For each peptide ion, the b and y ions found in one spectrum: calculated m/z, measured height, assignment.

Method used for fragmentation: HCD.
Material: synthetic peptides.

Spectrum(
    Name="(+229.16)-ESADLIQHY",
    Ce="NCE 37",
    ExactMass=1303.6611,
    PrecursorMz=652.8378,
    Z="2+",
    m_z=[319.140, 359.213, 446.245, 517.282, 632.309, 745.393, 858.477, 986.536],
    intensity=[240, 60, 50, 50, 999, 609, 230, 100],
    label=["y2", "b1", "b2", "b3", "b4", "b5", "b6", "b7"]
)

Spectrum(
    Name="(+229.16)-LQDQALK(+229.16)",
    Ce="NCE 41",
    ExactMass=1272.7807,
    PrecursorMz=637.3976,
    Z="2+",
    m_z=[343.254, 376.276, 471.313, 489.360, 560.397, 586.340, 688.456, 714.398, 785.435, 803.482, 898.520, 931.541],
    intensity=[649, 809, 310, 370, 280, 999, 400, 380, 380, 220, 170, 160],
    label=["b1", "y1", "b2", "y2", "y3", "b3", "y4", "b4", "b5", "y5", "b6", "y6"]
)

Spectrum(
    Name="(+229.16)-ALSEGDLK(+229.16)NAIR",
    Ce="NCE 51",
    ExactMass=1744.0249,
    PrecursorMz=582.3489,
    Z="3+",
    m_z=[175.119, 288.203, 301.207, 359.240, 414.291, 472.316, 473.283, 501.323, 558.340, 630.366, 636.882, 666.378, 687.387, 693.903, 802.414, 915.498, 943.625],
    intensity=[999, 100, 879, 120, 450, 170, 70, 300, 20, 160, 50, 20, 100, 30, 569, 80, 50],
    label=["y1", "y2", "b1", "y3", "b2", "y6++", "y4", "b3", "y8++", "b4", "b8++", "y10++", "b5", "b9++", "b6", "b7", "y6"]
)

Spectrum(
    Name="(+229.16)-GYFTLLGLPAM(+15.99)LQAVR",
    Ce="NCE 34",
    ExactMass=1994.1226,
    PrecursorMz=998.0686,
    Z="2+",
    m_z=[175.119, 274.187, 287.192, 345.224, 450.255, 473.283, 586.367, 597.323, 698.371, 811.455, 901.492, 924.539, 981.561, 1014.576, 1071.598, 1094.645, 1184.682, 1262.735, 1297.766, 1398.814],
    intensity=[619, 50, 460, 110, 739, 80, 120, 679, 729, 999, 490, 979, 869, 80, 320, 749, 170, 40, 50, 40],
    label=["y1", "y2", "b1", "y3", "b2", "y4", "y5", "b3", "b4", "b5", "y8", "b6", "b7", "y9", "y10", "b8", "y11", "b10", "y12", "y13"]
)

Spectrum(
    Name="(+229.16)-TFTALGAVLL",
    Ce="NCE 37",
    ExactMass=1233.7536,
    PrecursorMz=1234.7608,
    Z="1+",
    m_z=[132.102, 331.218, 478.286, 579.334, 650.371, 763.455, 820.477, 891.514, 990.582],
    intensity=[50, 529, 410, 989, 929, 509, 999, 490, 150],
    label=["y1", "b1", "b2", "b3", "b4", "b5", "b6", "b7", "b8"]
)

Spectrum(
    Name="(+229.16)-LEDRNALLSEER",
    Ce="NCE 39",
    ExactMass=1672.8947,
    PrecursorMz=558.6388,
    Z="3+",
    m_z=[175.119, 304.162, 343.254, 372.216, 429.238, 433.204, 464.756, 472.297, 520.236, 521.298, 544.296, 577.840, 587.324, 601.810, 621.356, 633.320, 666.331, 685.878, 746.404, 817.441, 857.468, 928.505, 931.484, 1041.589, 1087.585],
    intensity=[999, 899, 270, 200, 170, 80, 220, 360, 420, 300, 250, 170, 470, 140, 120, 529, 60, 120, 270, 210, 40, 30, 220, 70, 10],
    label=["y1", "y2", "b1", "b4++", "b5++", "y3", "b6++", "b2", "y4", "b7++", "y9++", "b8++", "b3", "y10++", "b9++", "y5", "y11++", "b10++", "y6", "y7", "b5", "b6", "y8", "b7", "y9"]
)

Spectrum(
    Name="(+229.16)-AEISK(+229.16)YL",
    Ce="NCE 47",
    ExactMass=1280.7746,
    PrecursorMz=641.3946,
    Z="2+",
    m_z=[295.165, 301.207, 430.250, 494.316, 543.334, 630.366, 652.423, 739.455, 852.539, 981.582],
    intensity=[10, 400, 999, 20, 230, 140, 50, 90, 30, 10],
    label=["y2", "b1", "b2", "b5++", "b3", "b4", "y3", "y4", "y5", "y6"]
)

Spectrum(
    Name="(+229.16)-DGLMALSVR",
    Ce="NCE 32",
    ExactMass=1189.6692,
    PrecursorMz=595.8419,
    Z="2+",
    m_z=[175.119, 274.187, 345.197, 361.219, 402.219, 474.303, 515.303, 545.341, 646.343, 676.381, 717.380, 789.465, 830.464, 846.487, 917.496, 1016.565],
    intensity=[999, 60, 450, 80, 100, 60, 230, 100, 400, 190, 739, 70, 490, 619, 440, 150],
    label=["y1", "y2", "b1", "y3", "b2", "y4", "b3", "y5", "b4", "y6", "b5", "y7", "b6", "y8", "b7", "b8"]
)

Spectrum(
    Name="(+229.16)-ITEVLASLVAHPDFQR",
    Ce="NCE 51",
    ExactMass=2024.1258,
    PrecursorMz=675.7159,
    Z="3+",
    m_z=[175.119, 303.178, 343.254, 444.302, 450.246, 565.273, 573.345, 662.326, 672.413, 785.497, 799.385, 856.534, 870.422, 943.566, 969.490],
    intensity=[230, 40, 230, 170, 370, 50, 999, 200, 789, 290, 20, 140, 30, 60, 10],
    label=["y1", "y2", "b1", "b2", "y3", "y4", "b3", "y5", "b4", "b5", "y6", "b6", "y7", "b7", "y8"]
)

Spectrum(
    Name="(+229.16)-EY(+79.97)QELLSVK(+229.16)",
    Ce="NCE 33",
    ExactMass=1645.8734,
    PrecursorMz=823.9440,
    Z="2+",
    m_z=[359.213, 376.276, 475.344, 562.376, 602.242, 675.460, 730.301, 788.544, 859.344, 917.587, 972.428, 1045.646, 1085.512, 1172.544, 1271.612, 1288.675],
    intensity=[330, 999, 280, 619, 130, 310, 140, 200, 300, 100, 280, 70, 330, 40, 50, 70],
    label=["b1", "y1", "y2", "y3", "b2", "y4", "b3", "y5", "b4", "y6", "b5", "y7", "b6", "b7", "b8", "y8"]
)

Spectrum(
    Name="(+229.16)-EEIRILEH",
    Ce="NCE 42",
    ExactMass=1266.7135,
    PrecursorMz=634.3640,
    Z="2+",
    m_z=[156.077, 285.119, 359.213, 379.224, 398.203, 435.766, 488.255, 492.308, 556.829, 601.339, 780.473, 909.515],
    intensity=[999, 170, 290, 490, 140, 160, 589, 200, 300, 270, 250, 170],
    label=["y1", "y2", "b1", "b4++", "y3", "b5++", "b2", "b6++", "b7++", "b3", "y6", "y7"]
)

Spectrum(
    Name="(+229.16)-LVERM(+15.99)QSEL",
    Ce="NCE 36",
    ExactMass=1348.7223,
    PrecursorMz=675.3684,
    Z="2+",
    m_z=[132.102, 261.145, 343.254, 348.177, 364.237, 437.755, 442.323, 501.784, 545.300, 571.365, 609.821, 727.466, 779.372, 908.414, 1007.483],
    intensity=[134, 104, 999, 104, 671, 149, 656, 134, 134, 820, 686, 119, 89, 89, 164],
    label=["y1", "y2", "b1", "y3", "b4++", "b5++", "b2", "b6++", "b7++", "b3", "b8++", "b4", "y6", "y7", "y8"]
)